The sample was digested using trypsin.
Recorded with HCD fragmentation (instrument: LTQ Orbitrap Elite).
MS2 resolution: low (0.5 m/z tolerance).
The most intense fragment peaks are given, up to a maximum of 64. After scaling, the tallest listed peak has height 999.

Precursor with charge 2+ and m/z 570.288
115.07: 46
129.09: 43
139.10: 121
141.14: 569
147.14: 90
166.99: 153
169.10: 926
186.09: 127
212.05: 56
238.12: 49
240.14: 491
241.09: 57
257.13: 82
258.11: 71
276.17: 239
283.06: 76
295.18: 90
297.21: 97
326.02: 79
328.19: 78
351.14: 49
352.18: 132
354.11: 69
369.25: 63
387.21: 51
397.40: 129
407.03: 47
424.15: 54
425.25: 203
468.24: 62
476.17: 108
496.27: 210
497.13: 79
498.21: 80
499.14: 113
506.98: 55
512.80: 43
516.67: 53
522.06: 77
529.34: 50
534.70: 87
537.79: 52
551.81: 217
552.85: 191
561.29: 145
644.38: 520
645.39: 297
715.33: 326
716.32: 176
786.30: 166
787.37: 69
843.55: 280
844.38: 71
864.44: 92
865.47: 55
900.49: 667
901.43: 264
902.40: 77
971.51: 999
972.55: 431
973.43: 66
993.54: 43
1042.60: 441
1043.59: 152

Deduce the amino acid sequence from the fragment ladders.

Precursor m/z 570.288, charge 2+, neutral mass 1138.561 Da.

y series (read from the C-terminus; start 19.018, water plus a proton):
y1 147.14: +128.12 = K/Q
y2 276.17: +129.03 = E
y4 476.17: +200.00 = a gap that could be A + E, or C + P, or L/I + S, or T + V
y6 644.38: +168.21 = a gap that could be A + P
y7 715.33: +70.95 = A
y8 786.30: +70.97 = A
y9 843.55: +57.25 = G
y10 900.49: +56.94 = G
y11 971.51: +71.02 = A
y12 1042.60: +71.09 = A
Step from the last y ion to MH+: 96.97 = P

b ions in order from the N-terminus, measured from a proton (1.007):
b2 169.10: +168.09 = a gap that could be A + P
b3 240.14: +71.04 = A
b4 297.21: +57.07 = G
b5 354.11: +56.90 = G
b6 425.25: +71.14 = A
b7 496.27: +71.02 = A
b ion 864.44: +368.17 = a gap, not read here
b ion 993.54: +129.10 = E
(MH+ - H2O) less the final b ion: 128.02 = K/Q

That gives PAAGGAA(168.21 Da)(200.00 Da)E(K/Q); these steps do not settle the rest.

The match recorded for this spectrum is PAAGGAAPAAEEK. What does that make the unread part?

168.21 Da is PA, whose residues add up to 168.090.
200.00 Da is AE, whose residues add up to 200.080.
Total: 1138.562 Da calculated, 1138.561 Da from the precursor.

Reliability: 99%
Fragment assignments:
* 129.09 = y1-H2O
* 141.14 = a2
* 147.14 = y1
* 169.10 = b2
* 240.14 = b3
* 276.17 = y2
* 297.21 = b4
* 354.11 = b5
* 387.21 = y3-H2O
* 425.25 = b6
* 468.24 = a7
* 476.17 = y4
* 496.27 = b7
* 497.13 = b7 iso1
* 512.80 = y12-H2O 2+
* 529.34 = y5-H2O
* 561.29 = p-H2O 2+
* 644.38 = y6
* 715.33 = y7
* 716.32 = y7 iso1
* 786.30 = y8
* 787.37 = y8 iso1
* 843.55 = y9
* 844.38 = y9 iso1
* 864.44 = b11
* 865.47 = b11 iso1
* 900.49 = y10
* 901.43 = y10 iso1
* 971.51 = y11
* 972.55 = y11 iso1
* 993.54 = b12
* 1042.60 = y12
* 1043.59 = y12 iso1